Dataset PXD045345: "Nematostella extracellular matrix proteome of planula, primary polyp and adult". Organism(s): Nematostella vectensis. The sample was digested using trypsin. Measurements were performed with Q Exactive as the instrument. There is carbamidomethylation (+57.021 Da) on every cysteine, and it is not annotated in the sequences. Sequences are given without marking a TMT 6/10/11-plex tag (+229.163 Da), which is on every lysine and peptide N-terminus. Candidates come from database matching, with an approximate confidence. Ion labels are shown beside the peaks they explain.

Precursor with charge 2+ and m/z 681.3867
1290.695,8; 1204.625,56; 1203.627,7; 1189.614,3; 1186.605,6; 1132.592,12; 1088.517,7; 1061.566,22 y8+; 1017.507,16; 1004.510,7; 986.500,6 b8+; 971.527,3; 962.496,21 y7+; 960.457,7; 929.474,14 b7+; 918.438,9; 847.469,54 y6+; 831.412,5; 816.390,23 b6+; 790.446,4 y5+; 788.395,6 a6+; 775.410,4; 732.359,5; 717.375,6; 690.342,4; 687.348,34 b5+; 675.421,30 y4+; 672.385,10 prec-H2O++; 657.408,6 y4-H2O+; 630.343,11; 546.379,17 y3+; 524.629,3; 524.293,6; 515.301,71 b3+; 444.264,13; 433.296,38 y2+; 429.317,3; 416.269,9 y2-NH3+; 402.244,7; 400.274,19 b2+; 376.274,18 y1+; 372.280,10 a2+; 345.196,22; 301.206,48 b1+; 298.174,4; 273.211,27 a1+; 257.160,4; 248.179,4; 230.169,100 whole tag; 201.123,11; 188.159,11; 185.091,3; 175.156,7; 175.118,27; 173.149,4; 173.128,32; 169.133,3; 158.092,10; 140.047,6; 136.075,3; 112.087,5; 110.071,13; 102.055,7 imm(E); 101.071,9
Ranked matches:
- AVDGDELGK | near certain, 99%
Mods: only the fixed ones
Elemental formula: C53[13C]8H102N12[15N]2O20
Mass error: -1.1 ppm
Explained intensity: 61%
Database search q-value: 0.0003
Source protein: Anoctamin (NEMVEDRAFT_v1g244207, A7SBX8)
Location: 162-170
Protein's organism: Nematostella vectensis
Order not fixed by the main ion series: none